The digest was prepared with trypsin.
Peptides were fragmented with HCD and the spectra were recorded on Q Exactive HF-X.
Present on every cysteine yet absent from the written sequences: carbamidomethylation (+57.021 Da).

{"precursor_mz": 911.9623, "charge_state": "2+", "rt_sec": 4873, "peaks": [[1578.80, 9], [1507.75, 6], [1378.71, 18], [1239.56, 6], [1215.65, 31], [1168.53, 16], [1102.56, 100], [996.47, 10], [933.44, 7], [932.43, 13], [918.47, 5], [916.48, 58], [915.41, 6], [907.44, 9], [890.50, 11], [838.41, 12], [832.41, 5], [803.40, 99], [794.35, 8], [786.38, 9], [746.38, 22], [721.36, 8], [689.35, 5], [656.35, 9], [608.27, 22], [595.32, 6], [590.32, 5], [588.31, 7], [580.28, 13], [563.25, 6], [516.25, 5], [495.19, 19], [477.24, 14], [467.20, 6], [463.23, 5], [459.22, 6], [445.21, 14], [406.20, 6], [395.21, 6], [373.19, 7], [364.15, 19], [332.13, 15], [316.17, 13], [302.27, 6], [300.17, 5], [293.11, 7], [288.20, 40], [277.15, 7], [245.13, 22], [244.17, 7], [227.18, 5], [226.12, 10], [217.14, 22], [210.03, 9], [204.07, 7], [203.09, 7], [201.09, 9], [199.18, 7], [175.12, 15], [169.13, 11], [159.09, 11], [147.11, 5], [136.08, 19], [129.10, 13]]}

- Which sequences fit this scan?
  IMAEYIWIGGSGQD[+14.0157]LR
Confidence in the match: high, 98%
Competing matches: nothing close

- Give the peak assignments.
  imm(Y): 136.08
imm(W): 159.09
y1: 175.12
internal-AE: 201.09
internal-MA: 203.09
a2: 217.14
b2: 245.13
internal-YI: 277.15
y2: 288.20
internal-EY: 293.11
internal-IW: 300.17
b3: 316.17
internal-MAE: 332.13
internal-AEY: 364.15
internal-EYI: 406.20
b4: 445.21
internal-YIW: 463.23
internal-AEYI: 477.24
internal-MAEY: 495.19
a5: 580.28
b5: 608.27
y6: 689.35
b6: 721.36
y7: 746.38
y8-NH3: 786.38
y8: 803.40
b7: 907.44
y9: 916.48
y10: 1102.56
y11: 1215.65
y12: 1378.71
y13: 1507.75
y14: 1578.80

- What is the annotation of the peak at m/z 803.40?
  The ion y8 gives the peak at m/z 803.40; it corresponds to the last 8 residues (GGSGQDLR), charge 1+.

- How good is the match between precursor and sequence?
  Calc. m/z 911.9615, error +0.9 ppm.

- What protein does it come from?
  Glutamine synthetase (Esi_0188_0004, D7FPA6), residues 29 to 44.

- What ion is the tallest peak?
  Peak m/z 1102.56 -> y10: the last 10 residues (WIGGSGQDLR), charge 1+.